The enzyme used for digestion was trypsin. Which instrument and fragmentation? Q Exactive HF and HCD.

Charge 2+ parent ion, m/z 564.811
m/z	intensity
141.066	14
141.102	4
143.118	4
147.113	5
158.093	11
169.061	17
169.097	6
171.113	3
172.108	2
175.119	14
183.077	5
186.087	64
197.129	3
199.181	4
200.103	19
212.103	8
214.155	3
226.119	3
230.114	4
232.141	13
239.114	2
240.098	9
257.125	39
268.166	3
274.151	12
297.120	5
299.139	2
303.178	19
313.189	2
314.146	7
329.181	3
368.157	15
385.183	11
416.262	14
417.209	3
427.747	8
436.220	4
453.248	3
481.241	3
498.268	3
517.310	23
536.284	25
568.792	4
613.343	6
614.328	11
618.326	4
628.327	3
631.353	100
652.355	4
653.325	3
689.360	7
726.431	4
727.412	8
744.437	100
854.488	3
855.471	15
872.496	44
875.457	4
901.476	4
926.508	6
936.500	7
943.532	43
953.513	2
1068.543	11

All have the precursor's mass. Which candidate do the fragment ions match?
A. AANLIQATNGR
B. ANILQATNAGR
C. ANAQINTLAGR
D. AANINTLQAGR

C = ANAQINTLAGR. Count the b and y ions that match: 4 for A, 5 for B, 13 for C and 5 for D.

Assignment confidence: near certain
Assigned peaks: 175.119 -> y1, 232.141 -> y2, 303.178 -> y3, 416.262 -> y4, 517.310 -> y5, 631.353 -> y6, 744.437 -> y7, 872.496 -> y8, 943.532 -> y9, 186.087 -> b2, 257.125 -> b3, 385.183 -> b4, 498.268 -> b5, 613.343 -> y6-18, 614.328 -> y6-17, 726.431 -> y7-18, 727.412 -> y7-17, 854.488 -> y8-18, 855.471 -> y8-17, 427.747 -> y8-18^2, 926.508 -> y9-17, 169.061 -> b2-17, 239.114 -> b3-18, 240.098 -> b3-17, 368.157 -> b4-17, 481.241 -> b5-17, 158.093 -> a2, 172.108 -> AQ-28 internal, 200.103 -> AQ internal, 313.189 -> AQI internal, 314.146 -> NAQ internal, 329.181 -> INT internal